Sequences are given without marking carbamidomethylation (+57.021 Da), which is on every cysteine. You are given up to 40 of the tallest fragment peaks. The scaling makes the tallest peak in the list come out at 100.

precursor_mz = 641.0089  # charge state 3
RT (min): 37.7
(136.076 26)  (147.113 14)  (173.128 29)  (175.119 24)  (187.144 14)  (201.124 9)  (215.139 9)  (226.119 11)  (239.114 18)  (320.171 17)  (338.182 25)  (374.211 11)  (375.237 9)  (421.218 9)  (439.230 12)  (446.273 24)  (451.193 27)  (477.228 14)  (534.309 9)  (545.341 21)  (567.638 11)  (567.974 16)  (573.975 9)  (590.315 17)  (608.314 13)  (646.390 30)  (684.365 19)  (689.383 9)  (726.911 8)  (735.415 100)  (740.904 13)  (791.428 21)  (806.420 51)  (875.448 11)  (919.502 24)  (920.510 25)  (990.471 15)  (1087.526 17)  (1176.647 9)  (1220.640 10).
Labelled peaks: 147.113 y1, 477.228 y5, 590.315 y6, 689.383 y7, 875.448 y9, 990.471 y10, 1087.526 y11, 374.211 b3, 608.314 b5, 201.124 y2-NH3, 136.076 imm(Y)
Match: M(ox)LIYAILPDGEVIGDSAK
Probability correct: 0.90
Other contenders: n/a
Elemental formula: C86H141N19O28S; Theoretical neutral mass: 1919.9914 Da; Mass error: +7.0 ppm; Matched intensity: 20%; Cleavages seen: 9 of 17; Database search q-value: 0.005; Measured neutral mass: 1920.005 Da; Residues whose order the peaks leave open: M1-I3, Y4-A5, G10-E11, G14-A17
Probable second peptide in the scan: SLHTLFGDKLCTVASLR (3+), giving 175.119 y1, 338.182 b3, 375.237 y3, 439.230 b4, 446.273 y4, 545.341 y5, 646.390 y6, 806.420 y7, 919.502 y8

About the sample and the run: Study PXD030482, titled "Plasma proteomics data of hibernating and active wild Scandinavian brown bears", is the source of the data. The sample under study is from Ursus arctos arctos. EDTA plasma denatured with deoxycholate, reduced, alkylated, 50K MWCO filtration, permeate trypsin digested, StageTip desalted; nanoLC (C18, 60 min gradient) Q Exactive HF, data-dependent top-20 HCD, positive mode. Recorded for this sample: material: blood plasma (EDTA); extract: 50K MWCO filter permeate. The digesting enzyme was trypsin. Precursors were fragmented using HCD; instrument: Q Exactive HF.